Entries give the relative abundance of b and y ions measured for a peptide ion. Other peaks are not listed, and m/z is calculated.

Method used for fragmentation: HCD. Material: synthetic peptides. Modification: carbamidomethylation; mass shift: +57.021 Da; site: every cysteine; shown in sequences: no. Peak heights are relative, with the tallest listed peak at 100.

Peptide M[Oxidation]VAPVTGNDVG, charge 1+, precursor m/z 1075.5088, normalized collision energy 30
247.111[43%] b2
318.148[91%] b3
415.201[4%] b4
514.269[16%] b5
562.247[27%] y6
615.317[8%] b6
758.368[100%] y8
786.381[3%] b8
829.405[22%] y9
901.408[4%] b9
1000.477[4%] b10

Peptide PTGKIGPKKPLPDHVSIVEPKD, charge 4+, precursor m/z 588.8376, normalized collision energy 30
134.045[23%] y1
199.108[18%] b2
249.158[3%] b5++
262.140[15%] y2
359.193[100%] y3
384.224[5%] b4
443.934[8%] b13+++
454.290[37%] b9++
482.593[5%] y13+++
488.235[9%] y4
489.621[55%] b14+++
497.308[11%] b5
512.277[14%] y9++
522.644[62%] b15+++
551.654[43%] b16+++
559.358[5%] b11++
587.304[14%] y5
618.317[26%] y11++
622.372[20%] b18+++
665.398[43%] b13++
674.859[5%] y12++
700.388[11%] y6
718.748[25%] y20+++
723.385[28%] y13++
733.928[26%] b14++
779.477[8%] b8
783.462[9%] b15++
787.420[71%] y7
826.978[9%] b16++
883.520[11%] b17++
886.488[14%] y8
1235.627[6%] y11

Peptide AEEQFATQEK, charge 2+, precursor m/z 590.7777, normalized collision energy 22
147.113[12%] y1
201.087[96%] b2
276.155[19%] y2
330.130[33%] b3
362.187[3%] y6++
404.214[21%] y3
426.217[6%] y7++
458.188[37%] b4
490.738[59%] y8++
505.262[61%] y4
555.259[11%] y9++
576.299[84%] y5
605.257[31%] b5
676.294[19%] b6
723.367[100%] y6
777.341[8%] b7
851.426[54%] y7
905.400[7%] b8
980.468[84%] y8
1034.443[9%] b9